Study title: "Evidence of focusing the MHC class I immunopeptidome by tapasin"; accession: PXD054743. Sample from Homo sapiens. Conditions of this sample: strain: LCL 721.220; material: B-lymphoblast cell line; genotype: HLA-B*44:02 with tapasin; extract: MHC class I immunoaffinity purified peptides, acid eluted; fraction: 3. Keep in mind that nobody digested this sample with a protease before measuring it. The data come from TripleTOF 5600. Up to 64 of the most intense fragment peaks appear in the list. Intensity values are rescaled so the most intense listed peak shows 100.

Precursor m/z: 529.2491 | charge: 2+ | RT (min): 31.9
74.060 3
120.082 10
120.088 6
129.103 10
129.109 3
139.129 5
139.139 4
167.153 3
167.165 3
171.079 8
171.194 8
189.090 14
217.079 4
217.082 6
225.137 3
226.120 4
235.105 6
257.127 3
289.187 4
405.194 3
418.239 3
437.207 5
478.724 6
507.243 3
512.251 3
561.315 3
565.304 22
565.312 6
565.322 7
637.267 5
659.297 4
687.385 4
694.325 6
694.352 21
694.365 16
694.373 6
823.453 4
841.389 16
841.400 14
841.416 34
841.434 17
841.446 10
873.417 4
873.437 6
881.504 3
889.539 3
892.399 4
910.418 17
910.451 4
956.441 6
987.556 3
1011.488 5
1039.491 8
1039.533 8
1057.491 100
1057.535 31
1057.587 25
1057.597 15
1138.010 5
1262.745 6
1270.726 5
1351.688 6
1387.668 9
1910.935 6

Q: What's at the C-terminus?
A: Phenylalanine (F)

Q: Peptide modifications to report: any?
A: The answer is no.

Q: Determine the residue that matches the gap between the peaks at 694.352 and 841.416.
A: Taking the difference yields 147.064, in agreement with phenylalanine (F), residue mass 147.068.

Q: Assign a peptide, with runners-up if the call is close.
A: TDFEKRDF - 0.99

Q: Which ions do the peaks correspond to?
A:
74.060,a1
120.082,imm. F
189.090,a2
217.082,b2
437.207,y3
478.724,y7++
565.312,y4
694.352,y5
841.416,y6
892.399,b7
956.441,y7
1057.491,prec

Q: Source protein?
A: DnaJ homolog subfamily C member 7 (DNAJC7, Q99615), residues 151 to 158.

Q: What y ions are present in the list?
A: y3, y4, y5, y6 and y7.

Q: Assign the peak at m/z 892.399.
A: That's b7 at m/z 892.399, in other words the first 7 residues (TDFEKRD), charge 1+.